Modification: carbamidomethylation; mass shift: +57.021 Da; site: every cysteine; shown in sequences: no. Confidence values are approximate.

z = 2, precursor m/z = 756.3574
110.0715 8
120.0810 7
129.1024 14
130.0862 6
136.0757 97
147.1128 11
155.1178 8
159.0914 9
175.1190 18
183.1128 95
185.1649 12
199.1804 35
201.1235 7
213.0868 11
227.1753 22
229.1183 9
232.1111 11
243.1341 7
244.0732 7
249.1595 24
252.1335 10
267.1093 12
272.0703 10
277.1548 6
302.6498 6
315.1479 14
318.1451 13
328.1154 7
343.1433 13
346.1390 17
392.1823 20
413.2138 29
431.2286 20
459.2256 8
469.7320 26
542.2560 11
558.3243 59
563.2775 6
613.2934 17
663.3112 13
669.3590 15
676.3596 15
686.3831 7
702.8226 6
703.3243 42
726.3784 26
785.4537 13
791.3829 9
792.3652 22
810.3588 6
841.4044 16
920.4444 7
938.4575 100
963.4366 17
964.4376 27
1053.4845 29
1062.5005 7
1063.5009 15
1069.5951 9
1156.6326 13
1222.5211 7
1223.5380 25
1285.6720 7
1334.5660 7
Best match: [Gln->pyro-Glu]-QAYIDPDLAEHEK, 0.99
Modifications: cyclisation to pyroglutamate on the N-terminus
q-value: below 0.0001
Protein match: Stress-induced-phosphoprotein 1 (EmuJ_000264900, A0A087W2F4)
Location: 381-393
Observed mass: 1510.700 Da
Residues the ladder does not order: Q1-Y3, H11-E12
Ions assigned: {"immonium H": 110.07, "y1-H2O": 129.10, "y1-NH3": 130.09, "immonium Y": 136.08, "y1": 147.11, "a3": 318.15, "internal-DPD": 328.12, "b3": 346.14, "internal-YID": 392.18, "y3": 413.21, "a4": 431.23, "b4": 459.23, "y8 2+": 469.73, "y4": 542.26, "y5": 613.29, "internal-PDLAEH": 663.31, "y6": 726.38, "y7": 841.40, "y8-H2O": 920.44, "y8": 938.46, "y9": 1053.48}

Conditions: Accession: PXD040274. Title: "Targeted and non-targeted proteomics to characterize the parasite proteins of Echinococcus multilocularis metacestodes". The specimen is from Echinococcus multilocularis. The enzyme used for digestion was trypsin. Fragmentation was carried out by HCD.